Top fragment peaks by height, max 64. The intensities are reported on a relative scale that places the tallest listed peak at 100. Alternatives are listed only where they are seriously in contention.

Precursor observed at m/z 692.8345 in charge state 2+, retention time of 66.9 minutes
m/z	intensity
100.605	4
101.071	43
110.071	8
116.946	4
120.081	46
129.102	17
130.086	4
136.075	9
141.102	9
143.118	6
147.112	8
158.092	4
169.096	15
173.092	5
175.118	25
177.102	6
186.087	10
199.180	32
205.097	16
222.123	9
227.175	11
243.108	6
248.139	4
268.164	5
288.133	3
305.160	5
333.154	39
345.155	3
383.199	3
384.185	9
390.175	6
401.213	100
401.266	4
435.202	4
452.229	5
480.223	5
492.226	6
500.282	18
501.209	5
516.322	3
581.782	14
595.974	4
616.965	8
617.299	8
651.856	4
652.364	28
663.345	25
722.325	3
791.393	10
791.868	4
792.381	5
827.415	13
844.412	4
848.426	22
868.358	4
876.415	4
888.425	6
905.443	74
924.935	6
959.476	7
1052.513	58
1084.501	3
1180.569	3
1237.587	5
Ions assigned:
mz,ion
101.071,imm(Q)
120.081,imm(F)
136.075,imm(Y)
158.092,y1-NH3
175.118,y1
177.102,a2
186.087,internal-GQ
205.097,b2
243.108,internal-GGQ
305.160,a3
333.154,b3
383.199,y3-H2O
384.185,y3-NH3
390.175,internal-GQFG
401.213,y3
452.229,a4
480.223,b4
500.282,y4
581.782,y10-H2O(2+)
663.345,y5
722.325,b7
848.426,y7
868.358,b8-NH3
888.425,y8-NH3
905.443,y8
1052.513,y9
1180.569,y10
1237.587,y11
Best match: FGQFGGQYVPER [99%]
Calculated mass: 1383.6571 Da | Error: -1.9 ppm | Explained intensity: 67% | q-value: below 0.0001 | Neutral mass: 1383.654 Da | Stretches of unproven order: G6-Q7, P10-E11

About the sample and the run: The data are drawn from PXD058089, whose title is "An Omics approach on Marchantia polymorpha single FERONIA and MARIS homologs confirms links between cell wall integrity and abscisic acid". Species: Marchantia polymorpha. Conditions of this sample: run type: fraction series; material: thallus with rhizoids; pooled conditions: Tak-1, Tak-2, Mpfer-1, Mpmri-1; extract: strong cation exchange fractionation; fraction: SCX fraction 8. The peptides come from proteins digested with trypsin. Spectra were recorded on Q Exactive Plus using HCD fragmentation.